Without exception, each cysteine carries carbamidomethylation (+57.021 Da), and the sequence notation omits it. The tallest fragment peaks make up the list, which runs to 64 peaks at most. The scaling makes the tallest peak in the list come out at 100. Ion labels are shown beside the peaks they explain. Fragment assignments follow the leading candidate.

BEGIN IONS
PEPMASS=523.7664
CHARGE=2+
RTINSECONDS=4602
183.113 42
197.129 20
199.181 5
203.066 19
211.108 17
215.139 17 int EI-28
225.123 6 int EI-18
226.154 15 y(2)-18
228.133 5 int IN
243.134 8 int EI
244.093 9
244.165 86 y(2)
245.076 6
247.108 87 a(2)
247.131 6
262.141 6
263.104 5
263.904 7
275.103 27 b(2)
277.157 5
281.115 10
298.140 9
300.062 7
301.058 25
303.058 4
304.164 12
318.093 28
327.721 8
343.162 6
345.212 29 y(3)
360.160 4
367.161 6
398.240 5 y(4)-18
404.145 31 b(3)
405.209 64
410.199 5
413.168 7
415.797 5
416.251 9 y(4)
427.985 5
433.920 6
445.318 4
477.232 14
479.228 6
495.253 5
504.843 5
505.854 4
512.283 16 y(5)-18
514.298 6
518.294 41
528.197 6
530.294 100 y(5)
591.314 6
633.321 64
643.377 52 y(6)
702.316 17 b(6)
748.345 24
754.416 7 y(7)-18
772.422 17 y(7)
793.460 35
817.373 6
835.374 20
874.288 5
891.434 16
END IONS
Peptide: (pyro)-QYEINATPK (99%)
Mods: cyclisation to pyroglutamate on the N-terminus
Chemical formula: C47H71N11O16
Calculated mass: 1045.5080 Da
Precursor mass error: +9.8 ppm
Cleavages seen: 6 of 8
Protein: Formin-binding protein 4 (FNBP4, Q8N3X1)
Protein positions: 591-599
Organism: Homo sapiens
Stretches of unproven order: Q1-Y2, P8-K9

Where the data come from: The biological material was derived from Homo sapiens. Conditions of this sample: run type: fraction series; material: cell lysate tryptic digest; method: 2D SCX-RP UHPLC-MS/MS, long gradients; fraction: SCX 5 mM salt step. Cleavage enzyme: trypsin. Fragmentation method: HCD.